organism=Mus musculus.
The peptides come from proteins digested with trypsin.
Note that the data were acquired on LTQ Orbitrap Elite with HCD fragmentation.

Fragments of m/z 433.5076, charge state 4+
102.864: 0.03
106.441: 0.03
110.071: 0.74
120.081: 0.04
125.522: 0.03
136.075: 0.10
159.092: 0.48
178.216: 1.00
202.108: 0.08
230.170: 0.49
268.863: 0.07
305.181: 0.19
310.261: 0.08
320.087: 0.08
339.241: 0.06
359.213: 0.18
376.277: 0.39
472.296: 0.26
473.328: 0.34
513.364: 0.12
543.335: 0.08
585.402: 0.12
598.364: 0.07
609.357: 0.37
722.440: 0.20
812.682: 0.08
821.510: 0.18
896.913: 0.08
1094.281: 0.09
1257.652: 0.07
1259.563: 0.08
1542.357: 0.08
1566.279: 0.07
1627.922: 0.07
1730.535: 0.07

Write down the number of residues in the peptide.
Peptide length = 10 residues.

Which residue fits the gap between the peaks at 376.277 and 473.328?
gap=97.051; residue=proline (P); residue mass=97.053

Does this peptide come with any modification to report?
Yes, modified as follows: a TMT 6/10/11-plex tag on the N-terminus and a TMT 6/10/11-plex tag on K10.

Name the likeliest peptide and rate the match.
(+229.16)-ELHLVHWNPK(+229.16), probability 0.99

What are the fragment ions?
110.07  H immonium
230.17  intact tag
159.09  W immonium
376.28  y1
609.36  b3
473.33  y2
472.30  b2
722.44  b4
305.18  b3^2+
359.21  b1
821.51  b5

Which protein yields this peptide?
Carbonic anhydrase 3 (Ca3, P16015), residues 117 to 126.

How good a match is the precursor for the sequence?
By calculation the m/z is 433.5081, which means an error of -1.2 ppm.